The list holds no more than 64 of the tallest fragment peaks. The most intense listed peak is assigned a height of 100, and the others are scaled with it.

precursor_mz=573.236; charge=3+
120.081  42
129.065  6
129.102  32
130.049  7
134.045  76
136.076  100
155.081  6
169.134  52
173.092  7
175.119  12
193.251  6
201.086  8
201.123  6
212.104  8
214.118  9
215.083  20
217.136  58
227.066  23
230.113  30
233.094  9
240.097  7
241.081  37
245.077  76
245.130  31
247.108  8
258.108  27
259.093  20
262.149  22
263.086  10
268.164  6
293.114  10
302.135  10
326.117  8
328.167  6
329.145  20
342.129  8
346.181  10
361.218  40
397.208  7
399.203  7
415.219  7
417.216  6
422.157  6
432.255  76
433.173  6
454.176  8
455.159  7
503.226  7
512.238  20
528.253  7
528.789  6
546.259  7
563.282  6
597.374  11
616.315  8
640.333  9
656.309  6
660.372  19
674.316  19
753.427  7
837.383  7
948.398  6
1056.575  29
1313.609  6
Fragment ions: y1 +D (134.045) | y2 +E (263.086) | b2 +LM (245.130) | b3 +T (346.181) | b4 +A (417.216) | b5 +E (546.259) | b6 +Q (674.316) | b7 +Y (837.383) | y2-H2O (245.077) | b3-H2O (328.167) | b4-H2O (399.203) | b5-H2O (528.253) | b6-H2O (656.309) | b8-H2O (948.398) | a2 (217.136) | int(TAE) (302.135) | int(AEQ) (329.145) | int(YEE) (422.157) | int(MTAE) (433.173) | imm(Y) (136.076)
Likeliest peptide: LMTAEQYEEMTQED, almost certain
PTMs: none
Calculated monoisotopic mass: 1716.6859 Da
Taxon: Bacillus subtilis
Neutral mass: 1716.686 Da
Order taken from the database: L1-M2, E8-Q12

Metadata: Species in the dataset: Escherichia coli and Bacillus subtilis subsp. subtilis 6051-HGW. Conditions of this sample: strain: ATCC 6051; material: cells; medium: Bacillus minimal medium with glucose; treatment: glucose-2-13C labeling; dose: 0% 13C2 glucose (natural abundance). The peptides result from digestion with trypsin. Run on Q Exactive Plus, fragmented with HCD.